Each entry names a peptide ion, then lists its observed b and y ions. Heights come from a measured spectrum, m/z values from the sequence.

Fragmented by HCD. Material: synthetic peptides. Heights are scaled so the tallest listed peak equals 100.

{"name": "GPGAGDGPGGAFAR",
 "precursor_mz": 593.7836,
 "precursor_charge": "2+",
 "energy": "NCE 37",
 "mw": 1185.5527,
 "mass_to_charge": [155.081, 175.119, 212.103, 246.156, 283.140, 338.182, 340.162, 393.224, 455.188, 464.262, 512.210, 521.283, 565.273, 578.305, 675.357, 732.379, 847.406, 904.427, 975.464, 1032.486],
 "intensity": [26.00, 11.00, 38.99, 4.00, 17.00, 5.00, 5.00, 4.00, 3.00, 3.00, 1.00, 6.00, 7.00, 8.00, 31.01, 100.00, 15.00, 49.00, 13.00, 32.01],
 "ion": ["b2", "y1", "b3", "y2", "b4", "y7++", "b5", "y3", "b6", "y4", "b7", "y5", "y13++", "y6", "y7", "y8", "y9", "y10", "y11", "y12"]}

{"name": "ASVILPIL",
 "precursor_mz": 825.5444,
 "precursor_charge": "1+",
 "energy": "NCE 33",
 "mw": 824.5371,
 "mass_to_charge": [245.186, 258.145, 342.239, 371.229, 455.323, 484.313, 694.450],
 "intensity": [9.00, 36.01, 100.00, 79.98, 18.99, 13.00, 7.00],
 "ion": ["y2", "b3", "y3", "b4", "y4", "b5", "b7"]}

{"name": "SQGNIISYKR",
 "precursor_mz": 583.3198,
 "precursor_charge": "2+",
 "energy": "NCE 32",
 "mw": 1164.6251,
 "mass_to_charge": [175.119, 216.098, 273.119, 303.214, 333.700, 387.162, 390.242, 447.264, 466.277, 475.775, 500.246, 539.804, 553.309, 613.330, 666.393, 779.477, 893.520, 950.542, 991.521],
 "intensity": [27.00, 52.98, 10.00, 6.00, 1.00, 15.00, 2.00, 2.00, 9.00, 17.00, 13.00, 3.00, 60.99, 2.00, 85.01, 23.00, 16.00, 100.00, 1.00],
 "ion": ["y1", "b2", "b3", "y2", "y5++", "b4", "y6++", "y7++", "y3", "y8++", "b5", "y9++", "y4", "b6", "y5", "y6", "y7", "y8", "b9"]}

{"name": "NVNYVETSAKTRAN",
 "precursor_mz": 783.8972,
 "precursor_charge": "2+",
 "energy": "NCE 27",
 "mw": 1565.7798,
 "mass_to_charge": [214.119, 328.162, 360.199, 461.247, 489.254, 491.225, 538.788, 589.342, 590.293, 620.320, 660.379, 677.341, 682.352, 717.870, 719.336, 726.876, 747.411, 848.458, 977.501, 1076.569, 1239.633, 1353.676],
 "intensity": [45.00, 42.99, 9.00, 16.00, 5.00, 50.00, 8.00, 14.00, 17.00, 17.00, 14.00, 100.00, 20.00, 15.00, 6.00, 18.01, 23.00, 47.00, 89.01, 62.99, 27.00, 31.01],
 "ion": ["b2", "b3", "y3", "y4", "y9++", "b4", "y10++", "y5", "b5", "y11++", "y6", "y12++", "b12++", "b13++", "b6", "y13++", "y7", "y8", "y9", "y10", "y11", "y12"]}

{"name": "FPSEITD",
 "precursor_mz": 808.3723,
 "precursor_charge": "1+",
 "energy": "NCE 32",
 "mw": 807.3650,
 "mass_to_charge": [235.092, 245.128, 332.160, 348.177, 461.203, 574.287, 661.304, 675.335],
 "intensity": [9.00, 23.00, 24.00, 8.00, 100.00, 39.99, 21.00, 8.00],
 "ion": ["y2", "b2", "b3", "y3", "b4", "b5", "y6", "b6"]}